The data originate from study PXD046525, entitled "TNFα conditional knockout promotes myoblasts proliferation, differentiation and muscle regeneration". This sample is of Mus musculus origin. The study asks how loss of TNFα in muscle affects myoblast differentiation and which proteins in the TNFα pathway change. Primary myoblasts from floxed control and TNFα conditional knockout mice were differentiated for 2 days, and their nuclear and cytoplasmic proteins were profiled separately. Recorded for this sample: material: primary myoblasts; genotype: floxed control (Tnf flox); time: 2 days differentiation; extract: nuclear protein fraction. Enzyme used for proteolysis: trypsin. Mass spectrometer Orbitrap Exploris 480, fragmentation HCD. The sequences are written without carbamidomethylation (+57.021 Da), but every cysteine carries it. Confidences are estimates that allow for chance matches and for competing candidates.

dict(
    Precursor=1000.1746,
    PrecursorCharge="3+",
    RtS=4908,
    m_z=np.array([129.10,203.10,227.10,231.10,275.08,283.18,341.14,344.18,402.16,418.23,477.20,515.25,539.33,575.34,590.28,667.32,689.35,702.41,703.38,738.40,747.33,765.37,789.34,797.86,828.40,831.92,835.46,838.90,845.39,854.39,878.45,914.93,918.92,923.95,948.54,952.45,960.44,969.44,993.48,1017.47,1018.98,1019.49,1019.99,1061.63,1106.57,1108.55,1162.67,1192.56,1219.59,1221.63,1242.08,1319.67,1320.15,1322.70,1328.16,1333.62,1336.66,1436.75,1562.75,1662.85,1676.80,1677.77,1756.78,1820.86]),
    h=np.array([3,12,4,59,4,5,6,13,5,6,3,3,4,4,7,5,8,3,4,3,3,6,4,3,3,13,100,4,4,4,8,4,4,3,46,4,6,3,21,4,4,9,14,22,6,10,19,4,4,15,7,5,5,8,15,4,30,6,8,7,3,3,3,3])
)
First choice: TELPSGVMHGVIDPENCTIIPYSELVK (0.99)
Mods: only the fixed ones
Elemental formula: C132H212N32O43S2
Error: +6.4 ppm
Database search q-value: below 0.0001
Protein's organism: Mus musculus
Interpreted peaks: 129.10: y1-H2O, 203.10: a2, 227.10: internal-PE, 231.10: b2, 275.08: internal-NC, 344.18: b3, 418.23: y7 2+, 477.20: internal-PYSE, 575.34: y5, 590.28: internal-PYSEL, 689.35: internal-PYSELV, 738.40: y6, 831.92: y14 2+, 835.46: y7, 838.90: b16 2+, 918.92: b17 2+, 948.54: y8, 960.44: b18-H2O 2+, 969.44: b18 2+, 1017.47: b19-NH3 2+, 1061.63: y9, 1108.55: b11, 1162.67: y10, 1221.63: b12, 1322.70: y11, 1328.16: y24 2+, 1336.66: b13, 1436.75: y12, 1562.75: b15, 1662.85: y14, 1676.80: b16